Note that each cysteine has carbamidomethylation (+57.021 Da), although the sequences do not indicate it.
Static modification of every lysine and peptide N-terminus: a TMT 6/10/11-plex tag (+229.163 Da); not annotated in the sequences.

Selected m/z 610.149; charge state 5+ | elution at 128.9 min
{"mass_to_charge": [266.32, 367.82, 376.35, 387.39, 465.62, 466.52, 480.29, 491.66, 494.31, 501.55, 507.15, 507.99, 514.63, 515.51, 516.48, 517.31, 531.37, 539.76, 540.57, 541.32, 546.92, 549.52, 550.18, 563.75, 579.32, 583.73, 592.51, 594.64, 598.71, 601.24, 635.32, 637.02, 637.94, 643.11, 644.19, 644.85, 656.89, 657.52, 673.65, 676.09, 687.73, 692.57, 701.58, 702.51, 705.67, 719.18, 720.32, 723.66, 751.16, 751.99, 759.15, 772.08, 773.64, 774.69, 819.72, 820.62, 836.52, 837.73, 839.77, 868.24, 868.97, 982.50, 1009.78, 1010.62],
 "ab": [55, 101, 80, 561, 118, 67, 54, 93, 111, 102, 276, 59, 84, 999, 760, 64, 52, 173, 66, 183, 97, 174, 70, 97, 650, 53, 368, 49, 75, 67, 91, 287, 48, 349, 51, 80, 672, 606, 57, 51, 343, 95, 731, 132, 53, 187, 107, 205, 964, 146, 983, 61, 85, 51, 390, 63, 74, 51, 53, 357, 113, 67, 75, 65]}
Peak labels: y4 at 531.37, y4++ at 266.32, y6 at 773.64, y6++ at 387.39, y8++ at 494.31, y11++ at 637.02, y12++ at 701.58, y13++ at 751.16, y14++ at 819.72, y14+++ at 546.92, y15++ at 868.24, y15+++ at 579.32, y17++ at 1009.78, b2++ at 367.82, b5++ at 515.51, b6++ at 563.75, b7++ at 656.89, b8++ at 705.67, b11+++ at 592.51, b14+++ at 687.73, b16+++ at 759.15, y12-H2O++ at 692.57, y6 isotope at 774.69
Proposed peptide: FKPVVPWPHVEGVEVDLESIRR
Est. probability: 99%
Calculated monoisotopic mass: 3045.7170 Da
Backbone bonds with an ion: 11 of 21
Source protein: N-acetylgalactosaminyltransferase 7 (GALNT7, Q86SF2)
Protein positions: 66-87
Organism: Homo sapiens
Measured neutral mass: 3045.709 Da
Stretches of unproven order: F1-K2, P3-V5, G12-E14, V15-D16, L17-E18, S19-R22

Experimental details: The sample was obtained from Homo sapiens. Digestion: trypsin. Peptides were fragmented with CID and the spectra were recorded on Orbitrap Fusion Lumos. Fragment m/z values are accurate only to about 0.5.